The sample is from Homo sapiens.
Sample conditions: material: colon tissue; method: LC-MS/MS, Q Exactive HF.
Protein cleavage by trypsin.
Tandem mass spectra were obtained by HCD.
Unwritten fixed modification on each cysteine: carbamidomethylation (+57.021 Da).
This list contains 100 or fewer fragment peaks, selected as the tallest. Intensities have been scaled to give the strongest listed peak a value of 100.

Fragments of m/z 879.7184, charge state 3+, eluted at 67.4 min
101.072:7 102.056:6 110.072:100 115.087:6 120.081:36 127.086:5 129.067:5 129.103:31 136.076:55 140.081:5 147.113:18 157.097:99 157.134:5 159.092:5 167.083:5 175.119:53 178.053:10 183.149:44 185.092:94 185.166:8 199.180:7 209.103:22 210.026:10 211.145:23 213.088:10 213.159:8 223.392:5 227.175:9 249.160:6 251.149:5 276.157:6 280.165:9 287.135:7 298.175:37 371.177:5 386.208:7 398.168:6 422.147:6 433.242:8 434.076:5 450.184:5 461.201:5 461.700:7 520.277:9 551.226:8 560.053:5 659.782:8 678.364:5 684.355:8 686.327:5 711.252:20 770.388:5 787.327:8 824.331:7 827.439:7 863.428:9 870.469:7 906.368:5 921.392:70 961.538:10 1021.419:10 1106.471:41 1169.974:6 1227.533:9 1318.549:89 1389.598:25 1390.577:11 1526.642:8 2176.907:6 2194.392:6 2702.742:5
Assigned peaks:
175.119	y1
450.184	y3
551.226	y4
711.252	y5
824.331	y6
921.392	y7
461.201	y7 2+
1106.471	y9
1318.549	y11
659.782	y11 2+
1389.598	y12
1526.642	y13
1169.974	y19 2+
185.092	b2
298.175	b3
167.083	b2-H2O
280.165	b3-H2O
157.097	a2
183.149	int PL-CO
209.103	int HA
211.145	int PL
213.088	int PD
251.149	int LH
371.177	int PLC
398.168	int PDGQ
422.147	int NCF
101.072	immonium Q
110.072	immonium H
120.081	immonium F
136.076	immonium Y
461.700	y7 2+ M+1
Candidate: SPLYDNCFLHAPDGQPLCTCDR picked at isotope +1
Probability correct: 90%
PTMs: only the fixed ones | Molecular formula: C111H166N32O37S3 | Calculated monoisotopic mass: 2635.1254 Da | Intensity explained: 75% | Cleavages seen: 12 of 21 | Observed mass: 2636.133 Da (M+1 peak)